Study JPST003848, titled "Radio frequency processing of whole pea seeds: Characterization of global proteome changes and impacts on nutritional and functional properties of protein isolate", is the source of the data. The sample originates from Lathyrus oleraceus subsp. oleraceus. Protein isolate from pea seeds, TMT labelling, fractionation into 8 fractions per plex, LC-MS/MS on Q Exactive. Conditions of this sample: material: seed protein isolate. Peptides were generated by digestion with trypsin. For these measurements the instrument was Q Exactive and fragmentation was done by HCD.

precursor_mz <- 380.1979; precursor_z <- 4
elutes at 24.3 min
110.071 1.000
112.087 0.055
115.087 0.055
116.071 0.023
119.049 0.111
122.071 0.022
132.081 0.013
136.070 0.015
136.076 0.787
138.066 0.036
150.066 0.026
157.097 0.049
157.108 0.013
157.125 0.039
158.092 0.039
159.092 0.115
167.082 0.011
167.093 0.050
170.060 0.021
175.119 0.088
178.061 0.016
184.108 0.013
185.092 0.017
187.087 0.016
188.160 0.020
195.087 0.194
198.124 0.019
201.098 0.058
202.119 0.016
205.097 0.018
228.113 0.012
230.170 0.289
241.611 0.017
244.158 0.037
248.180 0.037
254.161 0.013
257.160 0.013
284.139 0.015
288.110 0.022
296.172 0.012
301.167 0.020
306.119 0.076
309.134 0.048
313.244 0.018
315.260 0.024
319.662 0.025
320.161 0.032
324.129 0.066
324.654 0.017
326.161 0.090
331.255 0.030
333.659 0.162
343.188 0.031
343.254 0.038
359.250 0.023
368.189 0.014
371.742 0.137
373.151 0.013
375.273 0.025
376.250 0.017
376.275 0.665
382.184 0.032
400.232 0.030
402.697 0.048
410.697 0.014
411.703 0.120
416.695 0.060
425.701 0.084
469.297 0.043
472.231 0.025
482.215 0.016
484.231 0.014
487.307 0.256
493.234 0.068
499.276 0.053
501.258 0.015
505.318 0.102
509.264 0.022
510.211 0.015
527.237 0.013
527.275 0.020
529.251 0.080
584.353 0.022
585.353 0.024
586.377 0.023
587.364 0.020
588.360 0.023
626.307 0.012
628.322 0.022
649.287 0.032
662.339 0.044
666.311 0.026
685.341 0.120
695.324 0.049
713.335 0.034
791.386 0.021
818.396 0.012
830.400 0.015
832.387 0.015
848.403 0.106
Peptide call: HGEWRPSYEK[TMT6plex] - firm, 99%
Mods: a TMT 6/10/11-plex tag on K10
Chemical formula: C66[13C]4H101N18[15N]O19
Precursor error: -0.0 ppm
Share of listed intensity explained: 66%
Observed mass: 1516.762 Da
Stretches of unproven order: H1-G2
Fragment ions: 376.28 [y1+]; 505.32 [y2+]; 195.09 [b2+]; 324.13 [b3+]; 510.21 [b4+]; 666.31 [b5+]; 333.66 [b5++]; 382.18 [b6++]; 425.70 [b7++]; 284.14 [b7+++]; 359.25 [y1-NH3+]; 487.31 [y2-H2O+]; 244.16 [y2-H2O++]; 306.12 [b3-H2O+]; 649.29 [b5-NH3+]; 324.65 [b5-H2O++]; 832.39 [b7-H2O+]; 416.70 [b7-H2O++]; 167.09 [a2+]; 482.22 [a4+]; 157.10 [internal PS-CO]; 167.08 [internal PS-H2O]; 185.09 [internal PS]; 254.16 [internal RP]; 343.19 [internal WR]; 373.15 [internal GEW]; 472.23 [internal EWR]; 527.28 [internal WRPS]; 529.25 [internal GEWR]; 110.07 [imm H]; 112.09 [imm R-NH3]; 136.08 [imm Y]; 159.09 [imm W]; 230.17 [whole tag]